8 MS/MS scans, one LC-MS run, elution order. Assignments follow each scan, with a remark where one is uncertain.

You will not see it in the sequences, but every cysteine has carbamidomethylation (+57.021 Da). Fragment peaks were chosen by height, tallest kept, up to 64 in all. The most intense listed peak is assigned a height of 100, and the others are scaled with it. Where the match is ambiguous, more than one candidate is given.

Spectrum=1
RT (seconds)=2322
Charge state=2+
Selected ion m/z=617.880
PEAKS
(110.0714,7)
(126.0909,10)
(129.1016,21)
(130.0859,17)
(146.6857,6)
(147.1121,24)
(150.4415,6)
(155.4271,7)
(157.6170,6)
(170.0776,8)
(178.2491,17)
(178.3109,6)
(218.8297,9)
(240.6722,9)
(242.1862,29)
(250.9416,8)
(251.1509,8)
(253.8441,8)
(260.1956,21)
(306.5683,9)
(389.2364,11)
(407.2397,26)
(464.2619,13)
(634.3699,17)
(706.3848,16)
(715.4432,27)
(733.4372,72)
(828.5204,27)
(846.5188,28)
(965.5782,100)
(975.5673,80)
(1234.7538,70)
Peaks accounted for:
- y1, 147.1121
- y2, 260.1956
- y3, 389.2364
- y6, 715.4432
- y7, 828.5204
- y8, 965.5782
- b3, 407.2397
- b5, 634.3699
- b6, 733.4372
- b7, 846.5188
- b8, 975.5673
- y1-18, 129.1016
- y1-17, 130.0859
- a2, 242.1862
- prec, 1234.7538
- int(HI), 251.1509
- int(VHIN), 464.2619
- immonium H, 110.0714
- immonium K(ac)-17, 126.0909
ID: K(+42.01)VHINVIEIK
Posterior probability: 75%
Next best: (+42.01)-KVHINVIEIK (confidence 10%); anything else (confidence 15%)
The doubt is over which residue is modified.

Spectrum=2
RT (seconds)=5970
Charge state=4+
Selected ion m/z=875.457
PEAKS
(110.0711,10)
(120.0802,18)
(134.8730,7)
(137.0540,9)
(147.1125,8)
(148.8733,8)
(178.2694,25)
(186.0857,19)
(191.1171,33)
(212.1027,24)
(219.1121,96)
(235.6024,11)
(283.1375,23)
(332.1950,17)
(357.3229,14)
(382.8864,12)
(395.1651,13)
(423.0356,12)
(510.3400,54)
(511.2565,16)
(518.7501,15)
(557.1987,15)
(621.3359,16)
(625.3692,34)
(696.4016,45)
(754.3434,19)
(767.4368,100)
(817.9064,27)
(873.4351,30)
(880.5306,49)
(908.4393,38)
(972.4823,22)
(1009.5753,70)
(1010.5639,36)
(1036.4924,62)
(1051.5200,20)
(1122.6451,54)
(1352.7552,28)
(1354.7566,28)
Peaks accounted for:
- y1, 147.1125
- y4, 510.3400
- y5, 625.3692
- y6, 696.4016
- y7, 767.4368
- y8, 880.5306
- y9, 1009.5753
- y10, 1122.6451
- y12, 1352.7552
- b2, 219.1121
- b3, 332.1950
- b15(2+), 817.9064
- b17-17(2+), 873.4351
- a2, 191.1171
- int(NA), 186.0857
- int(PN), 212.1027
- int(PNA), 283.1375
- int(AAN(+0.98)H), 395.1651
- immonium H, 110.0711
- immonium F, 120.0802
ID: FALPNAEVM(+15.99)IHQPLGGAQGQATEIEIAAN(+0.98)HILK
Posterior probability: 85%
Next best: anything else (confidence 15%)
Theoretical neutral mass: 3497.7977 Da; Explained intensity: 66%; Order taken from the database: F1-A2, P4-G15, G16-A21, T22-E23, H30-L32

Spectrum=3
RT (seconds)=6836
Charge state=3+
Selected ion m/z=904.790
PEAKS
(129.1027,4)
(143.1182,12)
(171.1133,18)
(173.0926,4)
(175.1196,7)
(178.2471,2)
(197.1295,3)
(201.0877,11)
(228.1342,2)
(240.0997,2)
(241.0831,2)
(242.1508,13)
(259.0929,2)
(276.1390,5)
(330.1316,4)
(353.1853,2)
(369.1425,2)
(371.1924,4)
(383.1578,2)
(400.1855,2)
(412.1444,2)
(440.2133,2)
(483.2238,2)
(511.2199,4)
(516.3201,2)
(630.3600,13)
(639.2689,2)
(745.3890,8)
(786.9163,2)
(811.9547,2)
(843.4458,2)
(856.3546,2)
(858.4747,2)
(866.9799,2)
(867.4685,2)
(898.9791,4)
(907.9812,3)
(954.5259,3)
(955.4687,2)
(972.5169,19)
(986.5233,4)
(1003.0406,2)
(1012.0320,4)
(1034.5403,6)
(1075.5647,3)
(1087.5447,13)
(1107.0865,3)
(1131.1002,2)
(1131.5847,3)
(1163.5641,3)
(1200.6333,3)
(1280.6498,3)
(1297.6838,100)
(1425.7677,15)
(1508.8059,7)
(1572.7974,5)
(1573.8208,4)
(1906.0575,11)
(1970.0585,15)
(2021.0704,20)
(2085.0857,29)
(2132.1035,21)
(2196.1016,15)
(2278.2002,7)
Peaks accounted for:
- y1, 175.1196
- y4, 516.3201
- y5, 630.3600
- y6, 745.3890
- y7, 858.4747
- y8, 972.5169
- y9, 1087.5447
- y10, 1200.6333
- y11, 1297.6838
- y12, 1425.7677
- y13, 1572.7974
- y13(2+), 786.9163
- y14(2+), 843.4458
- y17, 1970.0585
- y18, 2085.0857
- y19(2+), 1107.0865
- b2, 171.1133
- b3, 242.1508
- b4, 371.1924
- y8-17, 955.4687
- y11-17, 1280.6498
- y15-17(2+), 898.9791
- y17-64, 1906.0575
- y18-64, 2021.0704
- y18-17(2+), 1034.5403
- y19-17, 2196.1016
- b4-18, 353.1853
- a2, 143.1182
- int(AE-28), 173.0926
- int(AE), 201.0877
- int(VQ), 228.1342
- int(EE-18), 241.0831
- int(EE), 259.0929
- int(M(+15.99)K), 276.1390
- int(AEE), 330.1316
- int(QN(+0.98)GV), 400.1855
- int(PIDN), 440.2133
ID: GLAEEQN(+0.98)GVQLM(+15.99)KPIDNLDNLLDR
Posterior probability: 75%
Next best: GLAEEQNGVQ(+0.98)LM(+15.99)KPIDNLDNLLDR (confidence 20%)
The doubt is over which residue is modified.

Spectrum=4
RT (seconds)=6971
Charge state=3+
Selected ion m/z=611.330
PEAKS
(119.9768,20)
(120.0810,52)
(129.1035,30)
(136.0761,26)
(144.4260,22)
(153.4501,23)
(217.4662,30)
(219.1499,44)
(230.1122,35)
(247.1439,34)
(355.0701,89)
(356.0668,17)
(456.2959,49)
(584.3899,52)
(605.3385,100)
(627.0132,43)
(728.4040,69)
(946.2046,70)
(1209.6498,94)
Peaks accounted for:
- y4, 456.2959
- y5, 584.3899
- y10, 1209.6498
- y10(2+), 605.3385
- y12(2+), 728.4040
- b3, 230.1122
- int(FV-28), 219.1499
- int(FV), 247.1439
- immonium F, 120.0810
- immonium Y, 136.0761
ID: GATFFVFSDYLKPALR
Posterior probability: 90%
Theoretical neutral mass: 1830.9669 Da; Explained intensity: 62%; Order taken from the database: G1-T3, F5-V6, F7-L11, P13-R16

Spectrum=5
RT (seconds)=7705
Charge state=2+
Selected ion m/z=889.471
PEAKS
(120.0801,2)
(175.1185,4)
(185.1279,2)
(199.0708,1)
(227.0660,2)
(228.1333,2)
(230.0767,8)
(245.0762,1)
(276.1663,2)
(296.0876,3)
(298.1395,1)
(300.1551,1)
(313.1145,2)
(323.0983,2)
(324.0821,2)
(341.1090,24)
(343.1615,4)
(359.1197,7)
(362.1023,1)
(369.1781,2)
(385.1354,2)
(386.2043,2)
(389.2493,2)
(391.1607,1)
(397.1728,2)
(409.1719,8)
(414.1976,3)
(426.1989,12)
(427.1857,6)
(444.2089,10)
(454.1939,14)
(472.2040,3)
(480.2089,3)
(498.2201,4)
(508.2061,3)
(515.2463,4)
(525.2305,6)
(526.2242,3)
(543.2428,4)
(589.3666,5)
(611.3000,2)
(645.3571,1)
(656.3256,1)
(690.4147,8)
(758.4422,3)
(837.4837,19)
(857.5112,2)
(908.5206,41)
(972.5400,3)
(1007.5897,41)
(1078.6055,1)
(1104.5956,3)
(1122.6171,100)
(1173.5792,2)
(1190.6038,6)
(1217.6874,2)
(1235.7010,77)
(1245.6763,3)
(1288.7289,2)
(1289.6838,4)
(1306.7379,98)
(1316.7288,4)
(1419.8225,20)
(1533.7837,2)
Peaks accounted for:
- y1, 175.1185
- y2, 276.1663
- y3, 389.2493
- y5, 589.3666
- y6, 690.4147
- y7, 837.4837
- y8, 908.5206
- y9, 1007.5897
- y10, 1122.6171
- y11, 1235.7010
- y12, 1306.7379
- y13, 1419.8225
- b2, 245.0762
- b3, 359.1197
- b4, 472.2040
- b5, 543.2428
- b6, 656.3256
- y10-18, 1104.5956
- y11-18, 1217.6874
- y12-18, 1288.7289
- y12-17(2+), 645.3571
- b2-18, 227.0660
- b3-18, 341.1090
- b4-18, 454.1939
- b5-18, 525.2305
- a4, 444.2089
- a5, 515.2463
- int(IA), 185.1279
- int(NI), 228.1333
- int(N(+0.98)N), 230.0767
- int(AID), 300.1551
- int(N(+0.98)NI), 343.1615
- int(N(+0.98)NIA), 414.1976
- immonium F, 120.0801
ID: EN(+0.98)NIAIDVAFTSLLTR
Posterior probability: 95%
Theoretical neutral mass: 1776.9258 Da; Explained intensity: 85%; Order taken from the database: E1-N2, S12-L13

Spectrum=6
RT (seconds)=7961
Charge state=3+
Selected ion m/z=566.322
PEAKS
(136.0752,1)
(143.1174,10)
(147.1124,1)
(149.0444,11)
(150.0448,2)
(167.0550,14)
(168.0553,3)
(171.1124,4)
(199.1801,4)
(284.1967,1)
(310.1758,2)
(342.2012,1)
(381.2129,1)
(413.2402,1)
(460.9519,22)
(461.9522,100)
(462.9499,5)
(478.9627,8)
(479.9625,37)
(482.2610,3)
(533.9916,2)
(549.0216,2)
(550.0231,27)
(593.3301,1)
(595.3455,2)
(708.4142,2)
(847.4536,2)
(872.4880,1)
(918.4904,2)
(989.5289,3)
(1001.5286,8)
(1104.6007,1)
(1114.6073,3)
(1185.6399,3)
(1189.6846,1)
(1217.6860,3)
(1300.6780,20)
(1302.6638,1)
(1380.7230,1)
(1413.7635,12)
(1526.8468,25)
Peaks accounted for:
- y1, 147.1124
- y2, 310.1758
- y3, 381.2129
- y4, 482.2610
- y5, 595.3455
- y9, 1001.5286
- y10, 1114.6073
- y11, 1185.6399
- y11(2+), 593.3301
- y12, 1300.6780
- y13, 1413.7635
- y14, 1526.8468
- b2, 171.1124
- b3, 284.1967
- b8, 847.4536
- b9, 918.4904
- b10, 989.5289
- a2, 143.1174
- int(LID), 342.2012
- int(LIDA), 413.2402
- immonium Y, 136.0752
ID: AVLIDAIEAALITAYK with a sodium ion in place of a proton (+21.982 Da); the site is not settled
Posterior probability: 90%

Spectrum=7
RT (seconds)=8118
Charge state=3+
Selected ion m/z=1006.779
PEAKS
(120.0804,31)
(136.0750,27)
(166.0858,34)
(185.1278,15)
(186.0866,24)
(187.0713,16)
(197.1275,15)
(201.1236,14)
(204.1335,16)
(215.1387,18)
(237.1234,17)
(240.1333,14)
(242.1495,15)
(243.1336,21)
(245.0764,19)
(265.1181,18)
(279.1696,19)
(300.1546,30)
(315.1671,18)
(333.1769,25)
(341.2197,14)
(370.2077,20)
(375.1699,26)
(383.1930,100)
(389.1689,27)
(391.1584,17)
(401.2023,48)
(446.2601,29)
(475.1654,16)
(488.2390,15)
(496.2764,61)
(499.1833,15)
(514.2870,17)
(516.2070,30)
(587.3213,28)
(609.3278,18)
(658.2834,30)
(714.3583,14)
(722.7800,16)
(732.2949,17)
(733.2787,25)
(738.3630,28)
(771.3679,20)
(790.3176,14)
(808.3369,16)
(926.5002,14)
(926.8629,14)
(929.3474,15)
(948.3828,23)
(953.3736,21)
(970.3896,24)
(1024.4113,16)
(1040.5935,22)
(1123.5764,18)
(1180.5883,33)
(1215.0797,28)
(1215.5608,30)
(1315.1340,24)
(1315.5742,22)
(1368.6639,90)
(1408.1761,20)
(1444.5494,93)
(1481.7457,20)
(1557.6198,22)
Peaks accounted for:
- y1, 166.0858
- y2, 279.1696
- b2, 186.0866
- b5, 516.2070
- b9, 970.3896
- b13, 1444.5494
- b14, 1557.6198
- b5-17, 499.1833
- b7-18, 732.2949
- b7-17, 733.2787
- b9-17, 953.3736
- int(VSSD), 389.1689
- int(SDVV), 401.2023
- int(TEDE), 475.1654
- immonium F, 120.0804
- immonium Y, 136.0750
ID: NASNESFGYTEDEIVSSDVVGMTYGSLF
Posterior probability: 90%
Theoretical neutral mass: 3017.3124 Da; Explained intensity: 29%; Order taken from the database: N1-A2, S3-E5, S6-Y9, T10-E13, V15-S26

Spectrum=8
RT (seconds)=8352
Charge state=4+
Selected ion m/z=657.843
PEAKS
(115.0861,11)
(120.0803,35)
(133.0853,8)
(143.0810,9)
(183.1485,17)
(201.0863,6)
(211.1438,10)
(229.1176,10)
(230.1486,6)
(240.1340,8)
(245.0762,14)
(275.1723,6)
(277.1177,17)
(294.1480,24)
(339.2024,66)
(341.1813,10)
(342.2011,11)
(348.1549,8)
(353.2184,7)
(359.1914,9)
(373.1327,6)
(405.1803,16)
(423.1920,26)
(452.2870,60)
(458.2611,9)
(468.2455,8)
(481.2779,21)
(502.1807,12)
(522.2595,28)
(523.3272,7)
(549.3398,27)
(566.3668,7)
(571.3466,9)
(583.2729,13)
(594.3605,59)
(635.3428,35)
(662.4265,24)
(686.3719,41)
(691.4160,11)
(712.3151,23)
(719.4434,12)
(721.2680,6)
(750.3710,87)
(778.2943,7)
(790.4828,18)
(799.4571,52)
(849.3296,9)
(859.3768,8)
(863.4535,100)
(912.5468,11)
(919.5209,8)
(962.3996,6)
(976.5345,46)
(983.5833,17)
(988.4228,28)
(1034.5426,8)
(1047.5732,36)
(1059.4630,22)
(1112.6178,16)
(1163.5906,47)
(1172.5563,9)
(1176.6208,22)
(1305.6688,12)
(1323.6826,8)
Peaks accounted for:
- y2, 294.1480
- y3, 423.1920
- y4, 522.2595
- y5, 635.3428
- y6, 750.3710
- y7, 863.4535
- y8, 976.5345
- y9, 1047.5732
- y11, 1323.6826
- b2, 143.0810
- b3, 240.1340
- b4, 353.2184
- b5, 481.2779
- b6, 594.3605
- b7, 691.4160
- b12, 1176.6208
- b13, 1305.6688
- y2-64, 230.1486
- y2-17, 277.1177
- y3-64, 359.1914
- y3-18, 405.1803
- y4-64, 458.2611
- y5-64, 571.3466
- y6-64, 686.3719
- y7-64, 799.4571
- y9-64, 983.5833
- y10-64, 1112.6178
- a2, 115.0861
- a6, 566.3668
- int(PI-28), 183.1485
- int(AE), 201.0863
- int(PI), 211.1438
- int(ID), 229.1176
- int(ED), 245.0762
- int(PIQ), 339.2024
- int(IID), 342.2011
- int(FEA), 348.1549
- int(GAED), 373.1327
- int(PIQL), 452.2870
- int(PIGAE), 468.2455
- int(PIQLP), 549.3398
- int(PIGAED), 583.2729
- int(PIQLPI), 662.4265
- immonium F, 120.0803
ID: AAPIQLPIGAEDEFEAIIDLVEM(+15.99)K
Posterior probability: 99%
Theoretical neutral mass: 2627.3404 Da; Explained intensity: 80%; Order taken from the database: I8-D12, F14-E15, M23-K24

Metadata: Material from Staphylococcus aureus was analysed. enzyme=trypsin. Tandem mass spectra were obtained on Orbitrap Fusion Lumos.